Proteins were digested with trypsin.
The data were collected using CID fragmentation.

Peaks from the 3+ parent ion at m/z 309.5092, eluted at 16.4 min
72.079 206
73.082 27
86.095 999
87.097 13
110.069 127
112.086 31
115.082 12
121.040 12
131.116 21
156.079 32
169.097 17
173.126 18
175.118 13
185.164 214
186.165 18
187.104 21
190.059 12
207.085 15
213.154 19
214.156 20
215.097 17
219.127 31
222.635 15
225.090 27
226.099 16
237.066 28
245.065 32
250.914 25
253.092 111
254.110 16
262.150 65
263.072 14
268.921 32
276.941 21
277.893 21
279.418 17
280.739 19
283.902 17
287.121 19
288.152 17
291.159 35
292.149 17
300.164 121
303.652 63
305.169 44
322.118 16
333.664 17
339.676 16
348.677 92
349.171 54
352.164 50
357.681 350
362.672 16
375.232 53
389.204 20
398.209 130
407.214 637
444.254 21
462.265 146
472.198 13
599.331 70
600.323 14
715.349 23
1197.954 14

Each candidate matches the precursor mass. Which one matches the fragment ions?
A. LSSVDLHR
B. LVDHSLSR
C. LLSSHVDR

Final answer: B, LVDHSLSR.

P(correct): 99%
Fragment annotation:
* 72.079 = imm. V
* 73.082 = imm. V M+1
* 86.095 = imm. L/I
* 87.097 = imm. L/I M+1
* 110.069 = imm. H
* 112.086 = imm. R-NH3
* 175.118 = y1
* 185.164 = a2
* 186.165 = a2 M+1
* 222.635 = y4-H2O++
* 253.092 = internal DH
* 262.150 = y2
* 291.159 = y5-H2O++
* 300.164 = y5++
* 348.677 = y6-H2O++
* 349.171 = y6-NH3++
* 357.681 = y6++
* 375.232 = y3
* 398.209 = y7-H2O++
* 407.214 = y7++
* 444.254 = y4-H2O
* 462.265 = y4
* 599.331 = y5